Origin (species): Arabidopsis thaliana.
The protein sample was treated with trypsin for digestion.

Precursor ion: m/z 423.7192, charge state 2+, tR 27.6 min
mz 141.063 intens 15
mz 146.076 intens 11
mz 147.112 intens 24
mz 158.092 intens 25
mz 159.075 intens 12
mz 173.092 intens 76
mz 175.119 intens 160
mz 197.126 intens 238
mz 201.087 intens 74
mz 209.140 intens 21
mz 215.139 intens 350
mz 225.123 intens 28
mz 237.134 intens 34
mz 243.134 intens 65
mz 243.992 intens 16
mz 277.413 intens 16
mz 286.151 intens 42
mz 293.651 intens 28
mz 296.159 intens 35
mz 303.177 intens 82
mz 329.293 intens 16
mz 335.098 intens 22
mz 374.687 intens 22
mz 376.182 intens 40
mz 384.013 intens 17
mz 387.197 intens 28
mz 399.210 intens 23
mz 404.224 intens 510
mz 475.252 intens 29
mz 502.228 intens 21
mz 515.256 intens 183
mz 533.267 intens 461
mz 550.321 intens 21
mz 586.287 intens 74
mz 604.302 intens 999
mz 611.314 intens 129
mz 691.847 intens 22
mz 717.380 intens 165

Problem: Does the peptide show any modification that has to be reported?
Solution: No modifications to list.

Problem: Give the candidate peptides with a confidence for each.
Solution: ELAETQR
Probability correct: 99%

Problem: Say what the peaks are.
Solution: 158.09: y1-NH3, 173.09: internal-AE-CO, 175.12: y1, 201.09: internal-AE, 215.14: a2, 225.12: b2-H2O, 243.13: b2, 286.15: y2-NH3, 293.65: y5-H2O 2+, 296.16: b3-H2O, 303.18: y2, 387.20: y3-NH3, 404.22: y3, 515.26: y4-H2O, 533.27: y4, 586.29: y5-H2O, 604.30: y5, 717.38: y6

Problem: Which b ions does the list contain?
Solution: b2.

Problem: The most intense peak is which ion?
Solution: You are looking at y5 at m/z 604.302, which corresponds to the last 5 residues (AETQR), charge 1+.

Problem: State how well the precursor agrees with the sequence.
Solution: The expected m/z is 423.7194, making the error -0.5 ppm.

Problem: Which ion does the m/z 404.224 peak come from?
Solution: That's y3 at m/z 404.224, in other words the last 3 residues (TQR), charge 1+.